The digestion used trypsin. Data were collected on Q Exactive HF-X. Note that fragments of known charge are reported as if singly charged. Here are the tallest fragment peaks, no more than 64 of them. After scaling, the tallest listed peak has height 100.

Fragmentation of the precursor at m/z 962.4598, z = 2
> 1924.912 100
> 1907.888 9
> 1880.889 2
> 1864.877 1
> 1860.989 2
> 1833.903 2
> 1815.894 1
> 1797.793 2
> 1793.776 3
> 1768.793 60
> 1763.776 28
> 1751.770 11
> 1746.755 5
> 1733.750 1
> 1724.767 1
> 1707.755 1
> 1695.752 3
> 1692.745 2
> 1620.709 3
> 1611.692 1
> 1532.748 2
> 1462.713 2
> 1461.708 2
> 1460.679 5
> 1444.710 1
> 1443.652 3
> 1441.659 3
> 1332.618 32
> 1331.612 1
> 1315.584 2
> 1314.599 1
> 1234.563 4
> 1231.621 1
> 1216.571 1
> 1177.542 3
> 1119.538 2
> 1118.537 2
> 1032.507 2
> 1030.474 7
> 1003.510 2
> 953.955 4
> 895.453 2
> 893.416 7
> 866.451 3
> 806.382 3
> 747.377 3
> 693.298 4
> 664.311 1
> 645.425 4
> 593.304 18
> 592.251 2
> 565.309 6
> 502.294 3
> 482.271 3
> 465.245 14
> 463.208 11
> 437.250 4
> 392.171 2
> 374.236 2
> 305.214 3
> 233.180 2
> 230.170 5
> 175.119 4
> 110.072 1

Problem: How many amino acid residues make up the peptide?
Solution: Peptide length = 14 residues.

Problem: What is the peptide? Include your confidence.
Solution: [+304.2071]-C[+57.0215]QPGFHSLTEAGC[+57.0215]R
Estimated probability: 99%
Alternatives: none

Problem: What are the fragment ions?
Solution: 175.12 is y1; 392.17 is y3; 463.21 is y4; 592.25 is y5; 693.30 is y6; 806.38 is y7; 893.42 is y8; 1030.47 is y9; 1177.54 is y10; 1234.56 is y11; 1331.61 is y12; 465.25 is b1; 593.30 is b2; 747.38 is b4; 1118.54 is b7; 1231.62 is b8; 1461.71 is b10; 1532.75 is b11; 1314.60 is y12-NH3; 1441.66 is y13-H2O; 437.25 is a1; 565.31 is a2; 953.96 is precursor-NH3++; 110.07 is imm H; 305.21 is intact tag; 1119.54 is b7 M+1; 1462.71 is b10 M+1

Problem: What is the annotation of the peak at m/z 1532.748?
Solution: The peak at m/z 1532.748 belongs to b11, i.e. the first 11 residues (CQPGFHSLTEA), charge 1+.

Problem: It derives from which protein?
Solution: Laminin subunit gamma-1 (LAMC1, A0A9F2N4C2), residues 416 to 429.

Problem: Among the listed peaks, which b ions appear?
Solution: b1, b2, b4, b7, b8, b10 and b11.